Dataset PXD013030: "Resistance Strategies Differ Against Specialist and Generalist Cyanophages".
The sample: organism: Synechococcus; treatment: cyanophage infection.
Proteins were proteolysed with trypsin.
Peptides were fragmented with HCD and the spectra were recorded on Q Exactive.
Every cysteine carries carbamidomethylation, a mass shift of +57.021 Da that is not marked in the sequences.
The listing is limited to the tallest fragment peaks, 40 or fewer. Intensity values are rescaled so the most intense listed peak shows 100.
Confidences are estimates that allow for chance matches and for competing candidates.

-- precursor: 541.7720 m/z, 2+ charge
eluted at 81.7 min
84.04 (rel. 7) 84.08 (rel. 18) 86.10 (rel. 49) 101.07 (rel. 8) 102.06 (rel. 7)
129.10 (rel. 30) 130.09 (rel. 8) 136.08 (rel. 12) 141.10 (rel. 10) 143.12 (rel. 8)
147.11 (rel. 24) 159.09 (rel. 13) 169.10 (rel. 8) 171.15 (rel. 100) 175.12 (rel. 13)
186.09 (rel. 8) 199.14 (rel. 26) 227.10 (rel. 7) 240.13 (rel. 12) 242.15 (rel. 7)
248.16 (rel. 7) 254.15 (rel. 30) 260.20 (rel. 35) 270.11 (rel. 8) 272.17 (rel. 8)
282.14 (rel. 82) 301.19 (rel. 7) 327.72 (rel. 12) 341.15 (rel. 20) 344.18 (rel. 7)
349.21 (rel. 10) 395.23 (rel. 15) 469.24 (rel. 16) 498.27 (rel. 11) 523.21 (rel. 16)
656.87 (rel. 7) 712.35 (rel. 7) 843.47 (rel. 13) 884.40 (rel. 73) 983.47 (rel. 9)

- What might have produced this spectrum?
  {"VVGDDTFTTK": 0.99}

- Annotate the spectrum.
  Imm-K-NH3 84.08, y1-H2O 129.10, y1-NH3 130.09, y1 147.11, a2 171.15, b2 199.14, y2 248.16, y3 349.21, y6 712.35, y8 884.40, y9 983.47

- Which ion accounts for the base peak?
  m/z 171.15 is assigned as a2, that is, the first 2 residues (VV), charge 1+, minus CO.